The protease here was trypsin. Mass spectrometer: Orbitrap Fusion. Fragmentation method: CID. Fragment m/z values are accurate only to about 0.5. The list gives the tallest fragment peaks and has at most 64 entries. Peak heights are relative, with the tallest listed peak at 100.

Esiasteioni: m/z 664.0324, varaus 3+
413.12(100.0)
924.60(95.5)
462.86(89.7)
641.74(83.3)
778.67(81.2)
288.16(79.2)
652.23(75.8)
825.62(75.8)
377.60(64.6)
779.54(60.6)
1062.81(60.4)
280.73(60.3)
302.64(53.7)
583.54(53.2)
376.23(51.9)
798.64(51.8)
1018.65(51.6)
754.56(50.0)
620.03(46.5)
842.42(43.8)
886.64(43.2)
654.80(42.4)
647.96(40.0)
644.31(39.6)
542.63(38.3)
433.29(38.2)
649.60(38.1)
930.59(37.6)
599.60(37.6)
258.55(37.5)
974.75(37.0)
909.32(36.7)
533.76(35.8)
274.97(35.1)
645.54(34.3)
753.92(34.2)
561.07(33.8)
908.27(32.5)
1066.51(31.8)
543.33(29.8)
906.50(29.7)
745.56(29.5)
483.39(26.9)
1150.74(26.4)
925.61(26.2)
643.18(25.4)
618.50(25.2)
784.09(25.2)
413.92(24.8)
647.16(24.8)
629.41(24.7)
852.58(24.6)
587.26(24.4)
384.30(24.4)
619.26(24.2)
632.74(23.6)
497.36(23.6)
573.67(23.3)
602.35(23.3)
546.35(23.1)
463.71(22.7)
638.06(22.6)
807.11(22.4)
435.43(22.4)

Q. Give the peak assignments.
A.
| m/z | ion |
|---|---|
| 288.16 | y2 +IR |
| 906.50 | y7 |
| 1066.51 | y8 +C(cam) |
| 533.76 | y8^2+ |
| 583.54 | y9^2+ +V |
| 754.56 | b5 |
| 825.62 | b6 +A |
| 924.60 | b7 +V |
| 462.86 | b7^2+ |
| 546.35 | y4-H2O |
| 778.67 | b12-H2O^2+ |
| 925.61 | b7 iso1 |

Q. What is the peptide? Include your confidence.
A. (tmt)-VVNVLAVC(cam)NMPFEIR
Confidence in the match: 0.99
Other possibilities: nothing close

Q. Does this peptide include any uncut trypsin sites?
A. Zero missed sites.

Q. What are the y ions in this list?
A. y2, y7, y8 and y9.